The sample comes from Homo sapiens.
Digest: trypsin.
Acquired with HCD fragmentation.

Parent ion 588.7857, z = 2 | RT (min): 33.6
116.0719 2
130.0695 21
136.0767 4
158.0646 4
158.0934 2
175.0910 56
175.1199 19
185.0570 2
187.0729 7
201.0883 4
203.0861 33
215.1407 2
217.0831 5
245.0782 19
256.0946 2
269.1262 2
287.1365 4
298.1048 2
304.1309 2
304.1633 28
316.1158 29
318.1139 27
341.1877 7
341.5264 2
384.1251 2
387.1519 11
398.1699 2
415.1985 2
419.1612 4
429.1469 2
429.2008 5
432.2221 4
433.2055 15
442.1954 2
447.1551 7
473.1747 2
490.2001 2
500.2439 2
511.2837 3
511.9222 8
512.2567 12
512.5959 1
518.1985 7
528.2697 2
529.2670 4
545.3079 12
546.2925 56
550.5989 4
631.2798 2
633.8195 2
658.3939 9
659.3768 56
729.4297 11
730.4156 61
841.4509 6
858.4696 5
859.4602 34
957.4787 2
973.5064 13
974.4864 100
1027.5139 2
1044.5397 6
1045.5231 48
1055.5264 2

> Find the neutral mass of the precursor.
The value is 1175.557 Da, the product of (m/z − 1.00728) and 2.

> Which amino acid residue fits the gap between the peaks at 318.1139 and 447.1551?
Gap 129.0412: glutamate (E), residue mass 129.0426.

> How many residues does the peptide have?
10 residues.

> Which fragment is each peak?
175.12 is y1 +R | 304.16 is y2 +E | 433.21 is y3 +Q[Deamidated] | 546.29 is y4 +L | 659.38 is y5 +I | 730.42 is y6 +A | 859.46 is y7 +E | 974.49 is y8 +D | 1045.52 is y9 +A | 203.09 is b2 +MA | 318.11 is b3 +D | 447.16 is b4 +E | 518.20 is b5 +A | 631.28 is b6 +I | 158.09 is y1-NH3 | 287.14 is y2-NH3 | 415.20 is y3-H2O | 529.27 is y4-NH3 | 841.45 is y7-H2O | 1027.51 is y9-H2O | 429.15 is b4-H2O | 175.09 is a2 | 419.16 is a4 | 490.20 is a5 | 187.07 is internal AD | 201.09 is internal EA | 217.08 is internal DE-CO | 245.08 is internal DE | 298.10 is internal ADE-H2O | 316.12 is internal ADE | 387.15 is internal ADEA | 429.20 is internal DEAI

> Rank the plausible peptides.
MADEAILQ[Deamidated]ER [near certain]

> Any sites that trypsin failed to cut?
No site was missed.

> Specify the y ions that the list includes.
y1, y2, y3, y4, y5, y6, y7, y8 and y9.

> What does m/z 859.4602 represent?
m/z 859.4602 is labelled y7, which refers to the last 7 residues (EAILQER), charge 1+.

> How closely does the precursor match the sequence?
Calc. m/z 588.7819, error +6.5 ppm.